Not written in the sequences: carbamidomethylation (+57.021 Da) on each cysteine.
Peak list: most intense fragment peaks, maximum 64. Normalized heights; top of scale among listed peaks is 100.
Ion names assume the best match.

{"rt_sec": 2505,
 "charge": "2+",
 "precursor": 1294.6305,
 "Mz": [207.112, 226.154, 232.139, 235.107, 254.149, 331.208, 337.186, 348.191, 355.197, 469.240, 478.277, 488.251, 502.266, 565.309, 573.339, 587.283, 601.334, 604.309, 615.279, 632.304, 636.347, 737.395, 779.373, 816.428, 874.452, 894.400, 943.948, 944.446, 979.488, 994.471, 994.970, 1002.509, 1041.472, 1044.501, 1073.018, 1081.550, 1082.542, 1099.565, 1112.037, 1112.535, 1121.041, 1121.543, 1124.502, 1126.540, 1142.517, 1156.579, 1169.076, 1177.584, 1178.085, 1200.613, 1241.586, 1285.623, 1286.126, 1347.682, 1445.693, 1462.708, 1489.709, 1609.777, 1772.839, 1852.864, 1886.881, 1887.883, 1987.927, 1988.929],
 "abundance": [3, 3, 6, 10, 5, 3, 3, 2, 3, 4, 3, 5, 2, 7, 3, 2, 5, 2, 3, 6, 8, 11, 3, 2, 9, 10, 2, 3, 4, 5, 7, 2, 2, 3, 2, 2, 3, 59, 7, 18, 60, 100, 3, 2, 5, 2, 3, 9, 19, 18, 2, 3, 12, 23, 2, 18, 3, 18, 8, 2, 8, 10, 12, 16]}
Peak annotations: [(232.139, "y2 +GR"), (331.208, "y3 +V"), (478.277, "y4 +F"), (565.309, "y5 +S"), (636.347, "y6 +A"), (737.395, "y7 +T"), (874.452, "y8 +H"), (1002.509, "y9 +Q"), (1099.565, "y10 +P"), (1200.613, "y11 +T"), (1347.682, "y12 +F"), (1462.708, "y13 +D"), (1609.777, "y14 +F"), (1772.839, "y15 +Y"), (1886.881, "y16 +N"), (943.948, "y16++"), (1987.927, "y17 +T"), (994.471, "y17++"), (1121.041, "y20++ +PGV"), (1177.584, "y21++ +L"), (235.107, "b2 +YA"), (348.191, "b3 +L"), (502.266, "b5 +PG"), (601.334, "b6 +V"), (816.428, "b8 +TN"), (979.488, "b9 +Y"), (1241.586, "b11 +FD"), (1489.709, "b13 +FT"), (1081.550, "y10-H2O"), (1082.542, "y10-NH3"), (1445.693, "y13-NH3"), (1112.037, "y20-H2O++"), (1112.535, "y20-NH3++"), (1169.076, "y21-NH3++"), (207.112, "a2"), (573.339, "a6"), (1285.623, "p-H2O++"), (1286.126, "p-NH3++"), (254.149, "internal PGV"), (355.197, "internal PGVT"), (469.240, "internal PGVTN"), (632.304, "internal PGVTNY"), (944.446, "y16++ 13C"), (994.970, "y17++ 13C"), (1121.543, "y20++ 13C"), (1178.085, "y21++ 13C"), (1887.883, "y16 13C"), (1988.929, "y17 13C")]
Plausible peptides:
1. YALPGVTNYFDFTPQHTASFVGR - high
Molecular formula: C121H170N30O34
Monoisotopic mass: 2587.2496 Da
Explained intensity: 91%
Bond coverage: 19 of 22
Protein's organism: Ferrimicrobium acidiphilum
Measured neutral mass: 2587.246 Da

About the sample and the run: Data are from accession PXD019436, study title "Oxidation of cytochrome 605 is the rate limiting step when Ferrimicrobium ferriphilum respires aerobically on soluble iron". The sample was sourced from Ferrimicrobium acidiphilum DSM 19497. The sample: strain: DSM 19497; material: cells. Proteins were cut into peptides with trypsin. Mass spectrometer Orbitrap Fusion, fragmentation HCD.